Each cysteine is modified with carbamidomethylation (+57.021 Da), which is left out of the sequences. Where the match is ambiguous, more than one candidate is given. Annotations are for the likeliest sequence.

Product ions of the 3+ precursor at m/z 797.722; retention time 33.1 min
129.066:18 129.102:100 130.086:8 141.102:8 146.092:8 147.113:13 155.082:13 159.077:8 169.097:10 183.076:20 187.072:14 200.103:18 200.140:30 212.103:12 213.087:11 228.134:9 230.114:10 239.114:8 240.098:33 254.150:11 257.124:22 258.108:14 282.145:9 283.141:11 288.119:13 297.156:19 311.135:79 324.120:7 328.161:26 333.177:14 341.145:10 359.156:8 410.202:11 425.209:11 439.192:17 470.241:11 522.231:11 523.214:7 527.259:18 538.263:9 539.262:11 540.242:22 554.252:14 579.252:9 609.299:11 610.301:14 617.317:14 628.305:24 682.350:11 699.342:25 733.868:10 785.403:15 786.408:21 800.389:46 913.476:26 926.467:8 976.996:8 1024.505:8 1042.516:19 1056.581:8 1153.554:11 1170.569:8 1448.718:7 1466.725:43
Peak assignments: y1 (147.11) | y3 (333.18) | y5 (527.26) | y6 (628.31) | y7 (699.34) | y8 (800.39) | y9 (913.48) | y10 (1042.52) | y11 (1170.57) | y14 (1466.73) | y14(2+) (733.87) | y18(2+) (926.47) | y19(2+) (977.00) | b2 (183.08) | b3 (311.14) | b4 (439.19) | b5 (540.24) | y1-H2O (129.10) | y1-NH3 (130.09) | y10-H2O (1024.51) | y11-NH3 (1153.55) | y14-H2O (1448.72) | b5-H2O (522.23) | b5-NH3 (523.21) | b6-H2O (579.25) | b11-H2O(2+) (538.26) | a2 (155.08) | a3 (283.14) | internal PA-CO (141.10) | internal TG (159.08) | internal PA (169.10) | internal GE (187.07) | internal AQ (200.10) | internal AK (200.14) | internal QT-H2O (212.10) | internal QT (230.11) | internal QE-H2O (240.10) | internal QQ (257.12) | internal QE (258.11) | internal TGE (288.12) | internal PAQ (297.16) | internal AQQ (328.16) | internal TGEA (359.16)
Assignment: [Gln->pyro-Glu]-QAQQTGEAKPAQQELTATGHADK - near certain
PTMs: cyclisation to pyroglutamate on the N-terminus
Molecular formula: C99H159N31O38
Monoisotopic mass: 2390.1462 Da
Matched intensity: 78%
Bonds covered: 14 of 22
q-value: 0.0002
Protein match: proton-translocating NAD(P)(+) transhydrogenase (pntB, Q73NG4)
Organism: Treponema denticola

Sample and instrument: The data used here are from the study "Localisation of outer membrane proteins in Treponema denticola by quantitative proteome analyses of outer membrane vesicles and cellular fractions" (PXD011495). Organism: Treponema denticola ATCC 35405. The sample: strain: ATCC 35405. The protein sample was treated with trypsin for digestion. The mass spectrometer used for acquisition was Q Exactive.